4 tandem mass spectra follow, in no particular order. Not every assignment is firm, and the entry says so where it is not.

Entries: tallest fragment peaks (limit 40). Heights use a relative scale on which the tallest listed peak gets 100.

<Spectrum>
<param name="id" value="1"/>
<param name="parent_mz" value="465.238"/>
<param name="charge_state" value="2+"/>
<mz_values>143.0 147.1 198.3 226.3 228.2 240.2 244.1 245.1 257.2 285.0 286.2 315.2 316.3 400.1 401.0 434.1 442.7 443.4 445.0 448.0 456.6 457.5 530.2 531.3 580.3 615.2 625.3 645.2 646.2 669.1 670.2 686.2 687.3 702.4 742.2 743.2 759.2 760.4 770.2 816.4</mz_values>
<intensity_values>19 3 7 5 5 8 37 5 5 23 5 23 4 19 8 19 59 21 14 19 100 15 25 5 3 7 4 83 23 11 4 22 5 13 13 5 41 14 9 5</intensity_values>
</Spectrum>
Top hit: [+57.0215]-LNDSQAPK - 0.70 or another sequence or form - 0.30
Assigned peaks: 143.0 = a1; 147.1 = y1; 244.1 = y2; 285.0 = b2; 315.2 = y3; 400.1 = b3; 530.2 = y5; 531.3 = y5 isotope; 615.2 = b5; 645.2 = y6; 646.2 = y6 isotope; 669.1 = b6-NH3; 670.2 = b6-NH3 isotope; 686.2 = b6; 687.3 = b6 isotope; 742.2 = y7-NH3; 743.2 = y7-NH3 isotope; 759.2 = y7; 760.4 = y7 isotope

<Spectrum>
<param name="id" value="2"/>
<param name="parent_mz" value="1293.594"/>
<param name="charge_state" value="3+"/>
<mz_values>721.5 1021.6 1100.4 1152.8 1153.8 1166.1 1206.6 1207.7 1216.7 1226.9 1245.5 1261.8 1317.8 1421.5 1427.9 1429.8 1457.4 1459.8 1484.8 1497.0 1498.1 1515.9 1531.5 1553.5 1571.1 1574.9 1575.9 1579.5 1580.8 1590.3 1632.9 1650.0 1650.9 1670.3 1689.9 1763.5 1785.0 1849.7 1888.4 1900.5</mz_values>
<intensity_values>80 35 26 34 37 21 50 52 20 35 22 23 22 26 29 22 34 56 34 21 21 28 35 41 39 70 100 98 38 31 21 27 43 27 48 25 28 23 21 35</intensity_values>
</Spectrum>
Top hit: DKVSLTC[+57.0215]M[+15.9949]ITDFFPEDITVEWQWN[+0.9840]GQPAENYK - 0.65 or DKVSLTC[+57.0215]M[+15.9949]ITDFFPEDITVEWQWNGQPAENYK as its M+1 isotope - 0.10 or DKVSLTC[+57.0215]M[+15.9949]ITDFFPEDITVEWQWNGQ[+0.9840]PAENYK - 0.10 or another sequence or form - 0.15
Assigned peaks for the leading candidate: 721.5 = y6; 1021.6 = y9; 1207.7 = y10; 1226.9 = y20++; 1317.8 = y11-H2O; 1427.9 = b12; 1429.8 = b23++; 1515.9 = b25++; 1574.9 = b13; 1632.9 = y13-H2O; 1650.9 = y13

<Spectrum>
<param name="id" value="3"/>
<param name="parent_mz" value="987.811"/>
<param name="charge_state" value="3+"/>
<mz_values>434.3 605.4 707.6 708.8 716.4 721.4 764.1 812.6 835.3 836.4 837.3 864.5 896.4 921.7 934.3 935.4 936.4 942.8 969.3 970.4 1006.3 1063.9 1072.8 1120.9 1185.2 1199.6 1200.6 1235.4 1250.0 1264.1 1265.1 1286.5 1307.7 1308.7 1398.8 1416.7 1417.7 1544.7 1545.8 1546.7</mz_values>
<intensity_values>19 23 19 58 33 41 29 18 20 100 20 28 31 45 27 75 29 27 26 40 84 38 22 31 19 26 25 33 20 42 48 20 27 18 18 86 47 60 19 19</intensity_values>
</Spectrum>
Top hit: KEFSLTC[+57.0215]M[+15.9949]ITGFLPAEIAVDWTSN[+0.9840]GR as its M+1 isotope - 0.60 or another sequence or form - 0.40
Assigned peaks: 434.3 = y4; 605.4 = b5; 708.8 = y13++; 716.4 = b12++; 721.4 = y6; 764.1 = b13-H2O++; 812.6 = b14-H2O++; 836.4 = y7; 837.3 = y7 isotope; 921.7 = b16++; 935.4 = y8; 936.4 = y8 isotope; 969.3 = b17-H2O++ or b17-NH3++; 1006.3 = y9; 1120.9 = b20++; 1199.6 = a10; 1235.4 = y22++; 1264.1 = b22++; 1307.7 = b23++; 1416.7 = y13 or y25++; 1544.7 = b13; 1545.8 = b13 isotope

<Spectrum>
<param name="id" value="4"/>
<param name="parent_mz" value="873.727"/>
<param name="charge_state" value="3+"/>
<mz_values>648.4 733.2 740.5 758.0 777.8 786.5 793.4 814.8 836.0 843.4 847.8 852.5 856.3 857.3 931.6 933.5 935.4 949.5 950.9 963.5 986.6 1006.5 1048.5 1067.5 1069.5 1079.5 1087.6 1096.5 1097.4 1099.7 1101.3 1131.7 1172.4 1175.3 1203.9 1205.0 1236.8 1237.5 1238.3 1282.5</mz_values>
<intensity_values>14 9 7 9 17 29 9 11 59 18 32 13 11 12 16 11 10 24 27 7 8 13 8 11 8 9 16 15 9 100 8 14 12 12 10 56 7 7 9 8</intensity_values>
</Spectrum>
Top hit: [+57.0215]-AEREDAGFYWC[+57.0215]EVATEDSSVLK - 0.35 or AERED[+57.0215]AGFYWC[+57.0215]EVATEDSSVLK - 0.15 or AERE[+57.0215]DAGFYWC[+57.0215]EVATEDSSVLK - 0.10 or AE[+57.0215]REDAGFYWC[+57.0215]EVATEDSSVLK - 0.10 or another sequence or form - 0.30
Too few site-determining ions to place the modification firmly.
Assigned peaks for the leading candidate: 648.4 = y6; 786.5 = b12++ or b7; 836.0 = b13++; 933.5 = b8; 949.5 = y9; 986.6 = b16++; 1048.5 = y10; 1087.6 = b18++; 1096.5 = b9; 1097.4 = b9 isotope; 1282.5 = b10

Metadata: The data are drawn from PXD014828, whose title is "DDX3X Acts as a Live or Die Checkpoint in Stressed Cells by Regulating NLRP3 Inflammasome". The sample was sourced from Mus musculus. The protein sample was treated with trypsin for digestion. For these measurements the instrument was Q Exactive. Fragment masses are of low resolution, good to about 0.5 m/z.